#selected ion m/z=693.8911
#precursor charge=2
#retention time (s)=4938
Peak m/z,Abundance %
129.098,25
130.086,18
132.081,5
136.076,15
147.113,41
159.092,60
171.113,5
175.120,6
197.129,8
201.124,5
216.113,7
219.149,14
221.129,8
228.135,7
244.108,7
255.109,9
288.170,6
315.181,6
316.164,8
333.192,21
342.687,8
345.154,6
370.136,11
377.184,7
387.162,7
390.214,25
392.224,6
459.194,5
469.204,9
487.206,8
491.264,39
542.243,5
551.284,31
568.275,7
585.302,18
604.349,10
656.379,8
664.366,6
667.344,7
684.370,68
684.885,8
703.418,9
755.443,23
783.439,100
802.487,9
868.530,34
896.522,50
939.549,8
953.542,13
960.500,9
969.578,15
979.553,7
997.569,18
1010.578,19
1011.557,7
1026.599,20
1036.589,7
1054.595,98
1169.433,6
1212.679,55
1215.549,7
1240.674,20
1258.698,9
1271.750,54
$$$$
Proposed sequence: DRDVVVVITGWK
Est. probability: 99%
Mods: none | Monoisotopic mass: 1385.7667 Da | Precursor error: +0.7 ppm | Residues the ladder does not order: R2-D3
Fragment assignments: b7 = 783.439, b10 = 1054.595, b6 = 684.370, immonium W = 159.092, a11 = 1212.679, y11 = 1271.750, b8 = 896.522, y1 = 147.113, y4 = 491.264, a8 = 868.530, y3 = 390.214, a7 = 755.443, y2 = 333.192, b11 = 1240.674, a10 = 1026.599, b9 = 997.569, y1-17 = 130.086, b5 = 585.302, a9 = 969.578, b3-17 = 370.136, y5 = 604.349, b4-17 = 469.204, y7 = 802.487, b2-17 = 255.109, y6 = 703.418, a6 = 656.379, b6^2 = 342.687, y2-17 = 316.164, prec-18^2 = 684.885, internal-GW-28 = 216.113, b5-17 = 568.275, b9-18 = 979.553, b6-17 = 667.344, b3 = 387.162, b10-18 = 1036.589, internal-GW = 244.108, internal-TGW = 345.154, b7^2 = 392.224, y2-18 = 315.181

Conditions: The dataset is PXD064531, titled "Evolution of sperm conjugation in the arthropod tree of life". Sample conditions: organism: Cuerna striata; material: spermatostyles (pooled from several males); extract: SDS-PAGE gel slice, in-gel tryptic digest; fraction: gel slice 3. The digest was prepared with trypsin. Instrument | Orbitrap Fusion Lumos.